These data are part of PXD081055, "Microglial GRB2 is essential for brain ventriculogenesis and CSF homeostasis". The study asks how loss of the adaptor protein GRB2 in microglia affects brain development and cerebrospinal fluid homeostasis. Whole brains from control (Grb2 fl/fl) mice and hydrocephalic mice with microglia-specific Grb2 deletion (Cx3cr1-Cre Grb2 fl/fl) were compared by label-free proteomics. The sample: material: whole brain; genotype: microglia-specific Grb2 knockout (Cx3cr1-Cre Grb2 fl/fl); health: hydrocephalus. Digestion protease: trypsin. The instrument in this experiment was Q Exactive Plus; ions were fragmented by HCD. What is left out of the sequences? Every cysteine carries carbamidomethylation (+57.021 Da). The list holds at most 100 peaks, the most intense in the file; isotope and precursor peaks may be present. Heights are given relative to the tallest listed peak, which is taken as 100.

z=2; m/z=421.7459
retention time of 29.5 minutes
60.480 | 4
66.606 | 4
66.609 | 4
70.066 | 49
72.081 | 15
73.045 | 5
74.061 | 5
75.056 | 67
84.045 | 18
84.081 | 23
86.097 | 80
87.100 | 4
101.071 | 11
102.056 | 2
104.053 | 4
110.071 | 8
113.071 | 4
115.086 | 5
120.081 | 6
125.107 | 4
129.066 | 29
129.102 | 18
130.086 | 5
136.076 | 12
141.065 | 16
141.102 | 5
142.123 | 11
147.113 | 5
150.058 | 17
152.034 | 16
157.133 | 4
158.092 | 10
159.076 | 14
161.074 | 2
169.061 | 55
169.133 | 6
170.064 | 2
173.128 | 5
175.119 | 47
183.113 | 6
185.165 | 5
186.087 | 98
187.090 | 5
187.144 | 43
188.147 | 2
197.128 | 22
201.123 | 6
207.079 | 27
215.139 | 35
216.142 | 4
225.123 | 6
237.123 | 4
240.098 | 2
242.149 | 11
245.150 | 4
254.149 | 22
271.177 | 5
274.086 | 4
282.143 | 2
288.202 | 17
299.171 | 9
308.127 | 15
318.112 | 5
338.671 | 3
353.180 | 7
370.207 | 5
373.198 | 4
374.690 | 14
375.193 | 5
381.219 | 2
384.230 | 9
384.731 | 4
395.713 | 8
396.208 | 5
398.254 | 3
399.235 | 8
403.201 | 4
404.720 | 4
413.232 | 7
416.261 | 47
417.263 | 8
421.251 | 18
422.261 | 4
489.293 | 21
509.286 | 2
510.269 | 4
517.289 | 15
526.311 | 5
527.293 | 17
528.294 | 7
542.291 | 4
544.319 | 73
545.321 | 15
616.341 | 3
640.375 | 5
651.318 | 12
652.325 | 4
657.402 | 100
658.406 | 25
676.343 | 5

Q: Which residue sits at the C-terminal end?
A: R, arginine.

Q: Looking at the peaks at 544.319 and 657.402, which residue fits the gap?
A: Difference 113.083, in line with leucine or isoleucine (L/I) (residue mass 113.084).

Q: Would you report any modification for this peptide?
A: The answer is no.

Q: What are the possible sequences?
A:
1. GQLQQLR, probability 0.99

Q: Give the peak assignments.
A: 657.402 (y5), 186.087 (b2), 86.097 (immonium L/I), 544.319 (y4), 169.061 (b2-NH3), 175.119 (y1), 416.261 (y3), 658.406 (y5 isotope), 84.045 (immonium Q-NH3), 288.202 (y2), 527.293 (y4-NH3), 545.321 (y4 isotope), 101.071 (immonium Q), 242.149 (int. QL), 158.092 (a2), 299.171 (b3), 417.263 (y3 isotope), 399.235 (y3-NH3), 528.294 (y4-NH3 isotope), 413.232 (precursor-NH3(2+)), 370.207 (int. QLQ), 526.311 (y4-H2O), 640.375 (y5-NH3), 187.090 (b2 isotope), 271.177 (a3), 87.100 (immonium L/I isotope), 282.143 (b3-NH3), 170.064 (b2-NH3 isotope)

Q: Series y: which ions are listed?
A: y1, y2, y3, y4 and y5.

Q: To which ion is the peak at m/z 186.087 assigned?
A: Identity of m/z 186.087: b2 - the first 2 residues (GQ), charge 1+.